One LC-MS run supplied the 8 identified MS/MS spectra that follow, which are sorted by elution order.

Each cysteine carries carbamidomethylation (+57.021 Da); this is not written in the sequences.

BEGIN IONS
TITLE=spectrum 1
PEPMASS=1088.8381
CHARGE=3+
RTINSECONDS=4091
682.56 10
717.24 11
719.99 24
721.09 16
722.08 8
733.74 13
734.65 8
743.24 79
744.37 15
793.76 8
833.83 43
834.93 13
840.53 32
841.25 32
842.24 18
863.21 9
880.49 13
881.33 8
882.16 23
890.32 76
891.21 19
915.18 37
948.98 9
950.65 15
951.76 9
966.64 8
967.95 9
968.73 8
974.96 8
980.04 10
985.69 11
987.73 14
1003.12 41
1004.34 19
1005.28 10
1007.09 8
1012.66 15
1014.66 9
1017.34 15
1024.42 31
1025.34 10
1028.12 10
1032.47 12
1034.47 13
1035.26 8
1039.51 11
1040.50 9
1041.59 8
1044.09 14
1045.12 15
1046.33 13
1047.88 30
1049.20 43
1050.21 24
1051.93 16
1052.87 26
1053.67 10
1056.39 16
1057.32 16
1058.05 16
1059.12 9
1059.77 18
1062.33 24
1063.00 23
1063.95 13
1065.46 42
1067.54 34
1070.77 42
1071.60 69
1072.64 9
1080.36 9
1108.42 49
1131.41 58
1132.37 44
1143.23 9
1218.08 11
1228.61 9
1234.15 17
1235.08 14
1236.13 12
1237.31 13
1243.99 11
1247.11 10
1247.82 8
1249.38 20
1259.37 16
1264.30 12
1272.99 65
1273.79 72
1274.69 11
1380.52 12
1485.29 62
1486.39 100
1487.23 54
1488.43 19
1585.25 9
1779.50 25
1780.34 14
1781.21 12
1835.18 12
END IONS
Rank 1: RLDDAYSDIPAFMNAVPEKQPDAPDDVTSS
Chance of being right: 90%
Formula: C140H214N36O52S
Error: -0.1 ppm
Matched intensity: 39%
Matched peaks:
  682.56 b12^2+
  719.99 y7
  743.24 y14^2+
  841.25 b15^2+
  890.32 b16^2+
  950.65 y18^2+
  1003.12 y10
  1024.42 y19^2+
  1049.20 b9
  1050.21 b9 M+1
  1059.77 y20^2+
  1067.54 b19^2+
  1108.42 y21^2+
  1131.41 b20^2+ or y11
  1237.31 b22^2+
  1259.37 y12
  1272.99 b23^2+
  1485.29 y14
  1486.39 b27^2+
  1779.50 b16
  1780.34 b16 M+1

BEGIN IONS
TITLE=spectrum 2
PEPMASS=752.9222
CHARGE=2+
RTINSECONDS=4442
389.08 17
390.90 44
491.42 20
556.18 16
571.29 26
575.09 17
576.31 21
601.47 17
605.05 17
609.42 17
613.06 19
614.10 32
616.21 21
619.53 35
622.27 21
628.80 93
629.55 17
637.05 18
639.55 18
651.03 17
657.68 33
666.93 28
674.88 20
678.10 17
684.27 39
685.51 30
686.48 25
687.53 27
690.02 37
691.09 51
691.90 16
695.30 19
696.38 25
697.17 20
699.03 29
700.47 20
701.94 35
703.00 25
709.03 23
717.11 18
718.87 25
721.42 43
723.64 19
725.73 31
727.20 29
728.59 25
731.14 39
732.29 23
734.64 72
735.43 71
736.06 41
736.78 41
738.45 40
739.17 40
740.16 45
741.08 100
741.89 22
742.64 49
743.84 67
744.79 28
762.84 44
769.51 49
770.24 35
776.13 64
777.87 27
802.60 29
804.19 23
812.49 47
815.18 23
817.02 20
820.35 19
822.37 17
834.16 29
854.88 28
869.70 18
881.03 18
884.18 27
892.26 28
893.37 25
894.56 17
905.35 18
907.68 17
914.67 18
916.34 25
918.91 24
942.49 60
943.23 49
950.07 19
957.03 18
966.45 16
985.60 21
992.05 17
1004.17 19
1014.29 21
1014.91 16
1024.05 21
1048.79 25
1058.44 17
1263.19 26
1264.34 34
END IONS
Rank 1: LQFLSLLDNNVTK
Chance of being right: 90%
Formula: C68H113N17O21
Error: +0.1 ppm
Matched intensity: 5%
Matched peaks:
  389.08 b3
  571.29 b5-H2O
  743.84 precursor-H2O^2+
  916.34 y8

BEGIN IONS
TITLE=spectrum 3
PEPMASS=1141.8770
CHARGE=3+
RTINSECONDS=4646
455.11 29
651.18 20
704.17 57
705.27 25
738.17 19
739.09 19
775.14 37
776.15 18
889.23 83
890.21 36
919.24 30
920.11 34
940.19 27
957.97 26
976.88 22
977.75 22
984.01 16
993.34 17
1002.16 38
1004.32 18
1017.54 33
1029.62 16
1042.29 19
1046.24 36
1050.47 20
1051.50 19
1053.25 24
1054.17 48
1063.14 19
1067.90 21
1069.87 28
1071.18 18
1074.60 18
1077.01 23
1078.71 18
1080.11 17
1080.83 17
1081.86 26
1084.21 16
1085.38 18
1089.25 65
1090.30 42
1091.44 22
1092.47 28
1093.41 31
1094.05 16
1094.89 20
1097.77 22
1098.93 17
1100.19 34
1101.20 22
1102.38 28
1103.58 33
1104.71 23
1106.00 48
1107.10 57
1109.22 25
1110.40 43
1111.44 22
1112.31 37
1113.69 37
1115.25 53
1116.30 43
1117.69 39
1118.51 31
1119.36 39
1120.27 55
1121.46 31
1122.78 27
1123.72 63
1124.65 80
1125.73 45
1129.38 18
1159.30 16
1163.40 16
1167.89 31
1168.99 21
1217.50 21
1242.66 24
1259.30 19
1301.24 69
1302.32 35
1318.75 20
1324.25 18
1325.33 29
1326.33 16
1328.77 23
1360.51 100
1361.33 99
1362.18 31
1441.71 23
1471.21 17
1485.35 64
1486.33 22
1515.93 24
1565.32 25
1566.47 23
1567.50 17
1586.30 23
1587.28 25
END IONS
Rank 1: NAIGVSPVSDPEGTFDPCYEAGASLNAPDVVFK
Chance of being right: 90%
Formula: C151H227N37O52S
Error: +3.4 ppm
Matched intensity: 29%
Matched peaks:
  455.11 b5
  704.17 y6
  705.27 y6 M+1
  738.17 b8
  775.14 y7
  776.15 y7 M+1
  889.23 y8
  890.21 y8 M+1
  919.24 y17^2+
  940.19 b10
  976.88 y18^2+
  1050.47 y19^2+
  1089.25 y10
  1090.30 y10 M+1
  1094.89 b21-H2O^2+
  1103.58 b21^2+
  1129.38 y21^2+
  1167.89 b23^2+
  1217.50 y12
  1242.66 y23^2+
  1325.33 b26^2+
  1360.51 b27^2+
  1441.71 y27^2+
  1485.35 y28^2+
  1515.93 b30^2+

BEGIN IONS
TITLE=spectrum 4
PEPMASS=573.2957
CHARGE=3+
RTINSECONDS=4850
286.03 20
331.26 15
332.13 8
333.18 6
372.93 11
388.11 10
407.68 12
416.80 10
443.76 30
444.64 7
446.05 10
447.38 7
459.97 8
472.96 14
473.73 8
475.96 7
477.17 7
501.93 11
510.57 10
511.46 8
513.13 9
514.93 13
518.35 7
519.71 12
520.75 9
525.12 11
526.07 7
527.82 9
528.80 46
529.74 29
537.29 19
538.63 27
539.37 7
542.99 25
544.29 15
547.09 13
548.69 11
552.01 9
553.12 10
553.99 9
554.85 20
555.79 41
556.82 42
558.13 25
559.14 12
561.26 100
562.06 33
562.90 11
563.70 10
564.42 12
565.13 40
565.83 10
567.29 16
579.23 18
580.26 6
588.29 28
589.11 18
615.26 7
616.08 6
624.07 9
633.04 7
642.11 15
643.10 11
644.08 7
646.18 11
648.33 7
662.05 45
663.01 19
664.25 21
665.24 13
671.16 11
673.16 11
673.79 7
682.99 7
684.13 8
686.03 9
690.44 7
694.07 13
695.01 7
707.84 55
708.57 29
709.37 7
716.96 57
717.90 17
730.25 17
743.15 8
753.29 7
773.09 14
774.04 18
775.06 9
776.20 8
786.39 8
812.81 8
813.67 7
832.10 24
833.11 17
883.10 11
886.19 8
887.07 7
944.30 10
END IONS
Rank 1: DGLSGLVMLGLTDDPSK
Chance of being right: 99%
Formula: C73H124N18O27S
Error: +2.8 ppm
Matched intensity: 39%
Matched peaks:
  286.03 b3
  372.93 b4
  416.80 y8^2+
  443.76 b9^2+
  446.05 y4
  472.96 y9^2+
  528.80 b11^2+
  538.63 y10^2+
  542.99 b6 or y5-H2O
  561.26 y5
  567.29 precursor-H2O^3+
  579.23 b12^2+ or y11-H2O^2+
  588.29 y11^2+
  642.11 b7
  662.05 y6
  663.01 y6 M+1
  673.16 y13^2+
  707.84 y14-H2O^2+
  716.96 y14^2+
  773.09 b8 or y15^2+
  786.39 b16^2+
  832.10 y8
  886.19 b9

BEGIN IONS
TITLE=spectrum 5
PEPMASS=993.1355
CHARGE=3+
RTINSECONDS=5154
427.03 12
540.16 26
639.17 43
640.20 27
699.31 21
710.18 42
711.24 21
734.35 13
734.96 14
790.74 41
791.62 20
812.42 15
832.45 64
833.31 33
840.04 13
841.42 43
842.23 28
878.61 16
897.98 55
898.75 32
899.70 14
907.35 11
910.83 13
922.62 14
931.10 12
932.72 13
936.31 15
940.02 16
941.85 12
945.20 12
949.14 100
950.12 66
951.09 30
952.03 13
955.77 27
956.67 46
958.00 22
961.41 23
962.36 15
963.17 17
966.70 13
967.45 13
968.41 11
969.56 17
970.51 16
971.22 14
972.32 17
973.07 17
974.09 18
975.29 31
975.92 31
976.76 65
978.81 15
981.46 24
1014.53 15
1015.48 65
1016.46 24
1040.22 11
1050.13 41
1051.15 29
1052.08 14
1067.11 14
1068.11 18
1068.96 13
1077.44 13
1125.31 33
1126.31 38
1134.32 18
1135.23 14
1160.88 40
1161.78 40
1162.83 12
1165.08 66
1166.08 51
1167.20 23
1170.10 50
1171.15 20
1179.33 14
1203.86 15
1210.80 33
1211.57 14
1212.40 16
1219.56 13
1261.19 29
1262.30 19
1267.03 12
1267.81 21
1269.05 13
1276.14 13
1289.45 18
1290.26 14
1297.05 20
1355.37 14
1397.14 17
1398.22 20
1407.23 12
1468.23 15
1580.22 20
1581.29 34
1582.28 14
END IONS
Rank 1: GGAAAVLVADDVDEALITMDTPEEDSSSAK
Chance of being right: 90%
Formula: C123H201N31O52S
Error: +3.0 ppm
Matched intensity: 38%
Matched peaks:
  427.03 b6
  540.16 b7
  639.17 b8
  699.31 y13^2+
  710.18 b9
  711.24 b9 M+1
  734.35 b16^2+
  790.74 b17^2+
  812.42 y15^2+
  832.45 b18-H2O^2+
  841.42 b18^2+
  897.98 b19-H2O^2+
  949.14 y9
  950.12 y9 M+1
  969.56 y18^2+
  1015.48 b21^2+
  1050.13 y10
  1051.15 y10 M+1
  1134.32 y21^2+
  1165.08 y11
  1166.08 y11 M+1
  1170.10 y22^2+
  1219.56 y23^2+
  1276.14 y24^2+

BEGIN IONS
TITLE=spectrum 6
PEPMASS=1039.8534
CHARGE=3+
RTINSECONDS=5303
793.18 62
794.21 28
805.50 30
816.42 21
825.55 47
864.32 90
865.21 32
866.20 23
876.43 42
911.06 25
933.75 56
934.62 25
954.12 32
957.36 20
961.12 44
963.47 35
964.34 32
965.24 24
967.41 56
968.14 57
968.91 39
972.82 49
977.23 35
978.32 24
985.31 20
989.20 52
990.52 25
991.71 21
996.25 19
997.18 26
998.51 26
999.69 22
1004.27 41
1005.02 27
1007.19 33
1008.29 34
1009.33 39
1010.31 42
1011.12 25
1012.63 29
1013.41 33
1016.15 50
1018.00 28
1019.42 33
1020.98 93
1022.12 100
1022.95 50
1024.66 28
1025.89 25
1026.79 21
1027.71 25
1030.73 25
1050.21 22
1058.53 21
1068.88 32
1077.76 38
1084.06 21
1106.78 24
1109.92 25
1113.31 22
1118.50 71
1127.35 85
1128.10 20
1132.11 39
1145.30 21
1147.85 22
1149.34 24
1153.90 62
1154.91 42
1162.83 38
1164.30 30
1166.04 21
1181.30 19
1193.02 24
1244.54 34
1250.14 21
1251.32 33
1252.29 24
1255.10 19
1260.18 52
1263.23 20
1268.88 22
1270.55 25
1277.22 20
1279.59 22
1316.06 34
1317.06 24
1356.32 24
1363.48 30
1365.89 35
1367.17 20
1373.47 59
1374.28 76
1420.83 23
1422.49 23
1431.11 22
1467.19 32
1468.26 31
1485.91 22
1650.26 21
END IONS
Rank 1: SGINPDDLVFHQLDVTDSNSVASLADFIK
Chance of being right: 99%
Formula: C137H213N35O48
Error: +2.6 ppm
Matched intensity: 11%
Matched peaks:
  864.32 y8
  865.21 y8 M+1
  876.43 b16^2+
  963.47 y9
  1030.73 y19^2+
  1058.53 b10
  1153.90 y21^2+
  1263.23 b24^2+
  1356.32 b26^2+
  1420.83 b27-H2O^2+

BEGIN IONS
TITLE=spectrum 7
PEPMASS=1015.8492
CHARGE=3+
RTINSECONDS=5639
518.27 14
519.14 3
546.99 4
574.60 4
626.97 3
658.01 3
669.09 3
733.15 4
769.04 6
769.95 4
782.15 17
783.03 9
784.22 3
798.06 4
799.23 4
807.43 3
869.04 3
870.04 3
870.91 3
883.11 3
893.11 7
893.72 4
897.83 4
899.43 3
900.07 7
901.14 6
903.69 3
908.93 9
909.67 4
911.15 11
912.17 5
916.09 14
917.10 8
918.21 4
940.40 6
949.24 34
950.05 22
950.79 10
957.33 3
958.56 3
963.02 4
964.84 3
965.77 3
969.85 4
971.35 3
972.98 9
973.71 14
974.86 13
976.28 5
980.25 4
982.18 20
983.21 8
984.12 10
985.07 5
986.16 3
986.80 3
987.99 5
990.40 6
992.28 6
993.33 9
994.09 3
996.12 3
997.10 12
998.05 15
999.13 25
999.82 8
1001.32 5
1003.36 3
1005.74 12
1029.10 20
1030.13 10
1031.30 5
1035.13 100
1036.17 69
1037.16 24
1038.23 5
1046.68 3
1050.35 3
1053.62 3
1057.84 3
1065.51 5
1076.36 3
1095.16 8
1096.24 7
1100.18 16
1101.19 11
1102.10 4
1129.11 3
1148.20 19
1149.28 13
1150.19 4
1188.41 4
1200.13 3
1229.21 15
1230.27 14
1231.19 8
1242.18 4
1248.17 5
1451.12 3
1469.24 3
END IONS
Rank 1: EGPETIAAFIAEPVMGAGGVIPPPATYFDK
Chance of being right: 90%
Formula: C141H213N31O42S
Error: +1.7 ppm
Matched intensity: 45%
Matched peaks:
  518.27 y9^2+
  626.97 b6
  769.04 b8
  908.93 y18^2+
  916.09 b9
  917.10 b9 M+1
  949.24 b20^2+
  973.71 y19^2+
  1005.74 b21^2+
  1029.10 b10
  1030.13 b10 M+1
  1035.13 y9
  1036.17 y9 M+1
  1100.18 b11
  1101.19 b11 M+1
  1148.20 y10
  1149.28 y10 M+1
  1229.21 b12
  1230.27 b12 M+1

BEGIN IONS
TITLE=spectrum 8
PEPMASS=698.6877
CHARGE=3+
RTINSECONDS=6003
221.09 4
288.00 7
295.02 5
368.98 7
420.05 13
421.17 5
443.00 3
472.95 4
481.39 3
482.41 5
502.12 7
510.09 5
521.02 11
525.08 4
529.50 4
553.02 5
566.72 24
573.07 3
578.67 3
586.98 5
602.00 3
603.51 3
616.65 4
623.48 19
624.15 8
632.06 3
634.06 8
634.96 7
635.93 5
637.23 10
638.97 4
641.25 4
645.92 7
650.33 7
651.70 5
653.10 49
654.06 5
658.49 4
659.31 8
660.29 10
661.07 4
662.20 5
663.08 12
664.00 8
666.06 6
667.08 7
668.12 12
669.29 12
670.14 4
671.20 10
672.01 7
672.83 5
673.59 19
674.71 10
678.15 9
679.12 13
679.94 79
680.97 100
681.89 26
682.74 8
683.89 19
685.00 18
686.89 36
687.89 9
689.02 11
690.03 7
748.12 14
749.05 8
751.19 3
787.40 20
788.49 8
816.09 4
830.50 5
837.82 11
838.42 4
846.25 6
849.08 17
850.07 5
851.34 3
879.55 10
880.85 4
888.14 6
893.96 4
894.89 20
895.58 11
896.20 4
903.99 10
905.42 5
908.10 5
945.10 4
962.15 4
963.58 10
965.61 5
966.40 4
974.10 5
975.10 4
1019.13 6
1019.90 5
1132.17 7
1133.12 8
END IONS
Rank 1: TWVDSLGEMILTNLTTGDK
Chance of being right: 99%
Formula: C91H148N22O32S
Error: +3.0 ppm
Matched intensity: 24%
Matched peaks:
  288.00 b2
  420.05 y4
  421.17 y4 M+1
  502.12 b4
  521.02 y5
  566.72 b10^2+
  623.48 b11^2+
  634.06 y6
  668.12 y12^2+
  673.59 b12^2+
  748.12 y7
  749.05 y7 M+1
  787.40 b14^2+
  837.82 b15^2+
  849.08 y8
  850.07 y8 M+1
  894.89 y17-H2O^2+
  903.99 y17^2+
  1019.13 b9

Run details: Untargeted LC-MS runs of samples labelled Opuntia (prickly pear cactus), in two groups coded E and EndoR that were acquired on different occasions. Enzyme: trypsin. Tandem mass spectra were obtained by CID. Fragments were measured at unit resolution, so match them within 0.5 m/z.